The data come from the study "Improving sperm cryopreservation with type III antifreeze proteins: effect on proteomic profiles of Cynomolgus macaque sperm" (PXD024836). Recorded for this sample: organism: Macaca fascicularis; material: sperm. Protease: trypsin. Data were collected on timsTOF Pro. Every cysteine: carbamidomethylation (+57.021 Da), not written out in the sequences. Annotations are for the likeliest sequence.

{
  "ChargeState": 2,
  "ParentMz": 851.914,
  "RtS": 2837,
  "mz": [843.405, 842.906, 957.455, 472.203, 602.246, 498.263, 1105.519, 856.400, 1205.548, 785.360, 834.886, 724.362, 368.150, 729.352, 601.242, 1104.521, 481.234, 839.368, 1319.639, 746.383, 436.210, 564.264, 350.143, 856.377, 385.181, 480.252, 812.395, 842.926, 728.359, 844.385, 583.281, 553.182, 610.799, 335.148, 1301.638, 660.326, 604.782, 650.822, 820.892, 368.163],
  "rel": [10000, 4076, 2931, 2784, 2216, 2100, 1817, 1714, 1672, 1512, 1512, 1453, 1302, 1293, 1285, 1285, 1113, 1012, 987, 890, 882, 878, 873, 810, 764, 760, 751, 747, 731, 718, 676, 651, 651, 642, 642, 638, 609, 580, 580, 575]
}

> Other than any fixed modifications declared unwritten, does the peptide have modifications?
The answer is no.

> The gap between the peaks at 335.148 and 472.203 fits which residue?
The observed gap, 137.055, agrees with the residue mass of histidine (H), 137.059.

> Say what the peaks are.
335.148 y2 +CR
472.203 y3 +H
601.242 y4 +E
785.360 y6 +AL
856.400 y7 +A
957.455 y8 +T
1104.521 y9 +F
1205.548 y10 +T
385.181 b3 +QQQ
498.263 b4 +L
746.383 b6 +TF
839.368 y7-NH3
1301.638 y11-NH3
650.822 y11-H2O(2+)
368.150 b3-NH3
480.252 b4-H2O
481.234 b4-NH3
728.359 b6-H2O
729.352 b6-NH3
842.906 p-H2O(2+)
843.405 p-NH3(2+)

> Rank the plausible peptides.
QQQLTFTAALEHCR
Match probability: 99%

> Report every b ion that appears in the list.
b3, b4 and b6.